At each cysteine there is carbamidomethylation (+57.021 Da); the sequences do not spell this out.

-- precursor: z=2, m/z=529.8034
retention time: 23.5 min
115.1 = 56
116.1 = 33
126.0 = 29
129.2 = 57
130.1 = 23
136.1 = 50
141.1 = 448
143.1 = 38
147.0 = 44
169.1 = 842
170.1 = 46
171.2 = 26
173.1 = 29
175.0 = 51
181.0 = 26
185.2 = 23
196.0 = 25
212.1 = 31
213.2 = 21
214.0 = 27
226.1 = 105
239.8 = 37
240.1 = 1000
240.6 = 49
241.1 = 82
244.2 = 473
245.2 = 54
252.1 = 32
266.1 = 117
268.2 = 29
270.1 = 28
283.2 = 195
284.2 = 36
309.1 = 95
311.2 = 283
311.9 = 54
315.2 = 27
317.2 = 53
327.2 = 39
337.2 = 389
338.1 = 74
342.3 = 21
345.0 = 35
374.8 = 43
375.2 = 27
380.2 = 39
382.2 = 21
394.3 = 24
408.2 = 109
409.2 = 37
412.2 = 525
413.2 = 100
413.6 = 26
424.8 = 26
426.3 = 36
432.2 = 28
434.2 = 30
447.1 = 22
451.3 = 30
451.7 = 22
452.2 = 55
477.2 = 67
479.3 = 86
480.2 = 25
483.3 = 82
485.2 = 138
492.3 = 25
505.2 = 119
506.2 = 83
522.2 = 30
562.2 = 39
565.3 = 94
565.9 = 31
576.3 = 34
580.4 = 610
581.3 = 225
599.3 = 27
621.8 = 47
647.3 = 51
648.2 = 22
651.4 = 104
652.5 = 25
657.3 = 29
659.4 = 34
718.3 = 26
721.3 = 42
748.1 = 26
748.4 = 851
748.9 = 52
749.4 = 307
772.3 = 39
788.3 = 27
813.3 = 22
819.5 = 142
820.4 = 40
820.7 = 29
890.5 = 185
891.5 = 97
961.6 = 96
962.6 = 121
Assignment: PAAAPAPAPAPK (near certain)
PTMs: none; Molecular formula: C49H79N13O13; Matched intensity: 65%; Cleavages seen: 10 of 11; Residues whose order the peaks leave open: P11-K12
Fragment annotation: 244.2: y2, 315.2: y3, 412.2: y4, 483.3: y5, 580.4: y6, 651.4: y7, 748.4: y8, 819.5: y9, 890.5: y10, 961.6: y11, 169.1: b2, 240.1: b3, 311.2: b4, 408.2: b5, 479.3: b6, 576.3: b7, 647.3: b8, 226.1: y2-H2O, 394.3: y4-H2O, 141.1: a2, 212.1: a3, 283.2: a4, 380.2: a5, 409.2: b5 isotope, 413.2: y4 isotope, 480.2: b6 isotope, 581.3: y6 isotope, 648.2: b8 isotope, 652.5: y7 isotope, 820.4: y9 isotope, 891.5: y10 isotope

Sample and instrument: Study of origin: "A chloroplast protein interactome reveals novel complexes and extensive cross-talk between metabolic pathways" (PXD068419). Sample organism: Chlamydomonas reinhardtii. Recorded for this sample: material: cells; genotype: expressing Venus-3xFLAG-tagged chloroplast protein; treatment: anti-FLAG affinity purification; medium: TP medium, air bubbling, 150 umol photons m-2 s-1 light; extract: FLAG pull-down eluate, in-gel tryptic digest. The proteins were cleaved with trypsin. Run on Orbitrap Fusion Lumos. Fragment tolerance: 0.5 m/z.